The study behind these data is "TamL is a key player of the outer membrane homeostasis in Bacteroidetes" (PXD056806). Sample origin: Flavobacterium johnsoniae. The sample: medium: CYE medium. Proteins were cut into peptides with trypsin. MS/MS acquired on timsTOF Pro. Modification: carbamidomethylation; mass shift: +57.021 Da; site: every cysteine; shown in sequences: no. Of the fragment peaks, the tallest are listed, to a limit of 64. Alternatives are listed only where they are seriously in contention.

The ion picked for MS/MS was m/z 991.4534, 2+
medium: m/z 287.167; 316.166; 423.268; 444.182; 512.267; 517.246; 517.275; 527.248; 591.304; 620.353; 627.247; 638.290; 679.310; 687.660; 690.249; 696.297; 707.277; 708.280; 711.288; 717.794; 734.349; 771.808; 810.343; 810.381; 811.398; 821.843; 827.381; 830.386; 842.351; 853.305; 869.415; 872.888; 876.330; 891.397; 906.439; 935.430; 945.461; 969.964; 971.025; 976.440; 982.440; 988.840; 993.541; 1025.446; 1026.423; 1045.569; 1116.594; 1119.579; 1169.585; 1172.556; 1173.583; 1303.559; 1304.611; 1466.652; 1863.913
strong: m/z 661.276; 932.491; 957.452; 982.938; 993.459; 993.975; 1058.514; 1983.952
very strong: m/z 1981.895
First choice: SLNSNYMNTFNDASLYK
Estimated probability: 90%
Molecular formula: C86H128N22O30S
Precursor mass error: +1.8 ppm
Share of listed intensity explained: 41%
Cleavages seen: 7 of 16
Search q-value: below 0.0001
Order not shown by the fragments: S1-L2, N3-N5, F10-S14, L15-K17
Peak identities: 287.17 -> a3, 423.27 -> y3, 679.31 -> b6, 810.34 -> b7, 891.40 -> y15^2+, 957.45 -> y8, 982.44 -> prec-H2O^2+, 982.94 -> prec-NH3^2+, 1025.45 -> b9, 1058.51 -> y9, 1172.56 -> y10, 1466.65 -> y12, 1981.90 -> prec